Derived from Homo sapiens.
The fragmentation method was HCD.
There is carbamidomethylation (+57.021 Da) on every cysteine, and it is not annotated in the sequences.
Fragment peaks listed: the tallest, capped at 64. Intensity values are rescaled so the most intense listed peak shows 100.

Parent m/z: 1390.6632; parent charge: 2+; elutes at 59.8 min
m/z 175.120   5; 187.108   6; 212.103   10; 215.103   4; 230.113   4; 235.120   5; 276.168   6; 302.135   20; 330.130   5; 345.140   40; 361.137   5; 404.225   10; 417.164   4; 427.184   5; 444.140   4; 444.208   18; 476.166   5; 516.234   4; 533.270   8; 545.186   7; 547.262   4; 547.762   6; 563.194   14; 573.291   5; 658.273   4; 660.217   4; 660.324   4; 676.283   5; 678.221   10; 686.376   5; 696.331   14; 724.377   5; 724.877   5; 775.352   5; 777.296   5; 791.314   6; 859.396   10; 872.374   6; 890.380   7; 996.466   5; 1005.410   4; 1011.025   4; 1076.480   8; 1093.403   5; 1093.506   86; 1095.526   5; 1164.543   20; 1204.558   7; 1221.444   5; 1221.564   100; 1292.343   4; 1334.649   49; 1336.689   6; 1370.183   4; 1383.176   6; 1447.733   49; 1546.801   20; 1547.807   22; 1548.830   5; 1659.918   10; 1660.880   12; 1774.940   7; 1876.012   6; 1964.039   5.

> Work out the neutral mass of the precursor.
The calculation (m/z − 1.00728) × 2 returns 2779.312 Da.

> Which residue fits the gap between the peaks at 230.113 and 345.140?
The gap amounts to 115.027; the matching residue is aspartate (D) at residue mass 115.027.

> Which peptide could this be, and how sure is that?
1. (carb)-SVDVDSDGSTDLVLIGAPHYYEQTR | 90%

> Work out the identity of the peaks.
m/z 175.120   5 y1; 187.108   6 int VD-CO; 212.103   10 b2-H2O; 215.103   4 int VD; 230.113   4 b2; 235.120   5 int PH; 276.168   6 y2; 302.135   20 int VDS; 330.130   5 int DVD; 345.140   40 b3; 361.137   5 int DGST; 404.225   10 y3; 417.164   4 int DVDS; 427.184   5 unknown; 444.140   4 unknown; 444.208   18 b4; 476.166   5 unknown; 516.234   4 unknown; 533.270   8 y4; 545.186   7 unknown; 547.262   4 unknown; 547.762   6 unknown; 563.194   14 unknown; 573.291   5 unknown; 658.273   4 unknown; 660.217   4 unknown; 660.324   4 unknown; 676.283   5 unknown; 678.221   10 unknown; 686.376   5 unknown; 696.331   14 y5; 724.377   5 y12²⁺; 724.877   5 y12²⁺ 13C; 775.352   5 unknown; 777.296   5 unknown; 791.314   6 unknown; 859.396   10 y6; 872.374   6 unknown; 890.380   7 unknown; 996.466   5 unknown; 1005.410   4 unknown; 1011.025   4 unknown; 1076.480   8 y8-NH3; 1093.403   5 unknown; 1093.506   86 y8; 1095.526   5 unknown; 1164.543   20 y9; 1204.558   7 unknown; 1221.444   5 unknown; 1221.564   100 y10; 1292.343   4 unknown; 1334.649   49 y11; 1336.689   6 unknown; 1370.183   4 unknown; 1383.176   6 unknown; 1447.733   49 y12; 1546.801   20 y13; 1547.807   22 y13 13C; 1548.830   5 unknown; 1659.918   10 unknown; 1660.880   12 unknown; 1774.940   7 unknown; 1876.012   6 unknown; 1964.039   5 unknown.